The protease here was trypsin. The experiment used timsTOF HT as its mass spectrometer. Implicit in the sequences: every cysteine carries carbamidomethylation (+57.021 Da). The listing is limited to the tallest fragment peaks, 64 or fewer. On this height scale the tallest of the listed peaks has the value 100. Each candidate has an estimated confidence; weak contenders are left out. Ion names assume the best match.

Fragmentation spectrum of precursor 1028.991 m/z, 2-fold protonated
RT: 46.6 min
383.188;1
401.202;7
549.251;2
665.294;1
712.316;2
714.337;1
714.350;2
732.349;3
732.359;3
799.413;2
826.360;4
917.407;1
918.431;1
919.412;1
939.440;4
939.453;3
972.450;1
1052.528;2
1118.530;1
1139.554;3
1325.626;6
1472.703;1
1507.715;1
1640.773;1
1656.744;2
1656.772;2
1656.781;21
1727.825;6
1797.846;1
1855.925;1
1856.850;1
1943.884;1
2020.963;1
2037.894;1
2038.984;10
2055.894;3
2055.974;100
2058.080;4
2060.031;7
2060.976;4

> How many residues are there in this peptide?
It has 19 residues.

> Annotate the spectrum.
383.19	b(4)-H2O
401.20	b(4)
549.25	y(5)
712.32	y(6)
714.35	b(7)-H2O
732.36	b(7)
826.36	y(7)
918.43	b(9)
939.44	y(8)
972.45	y(18)++
1052.53	y(9)
1118.53	b(11)
1139.55	y(10)
1325.63	y(12)
1472.70	y(13)
1656.77	y(15)
1727.83	y(16)
1856.85	y(17)
1943.88	y(18)

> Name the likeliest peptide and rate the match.
LSEAPSFGESILNYDAESK, probability 99%

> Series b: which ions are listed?
b4, b7, b9 and b11.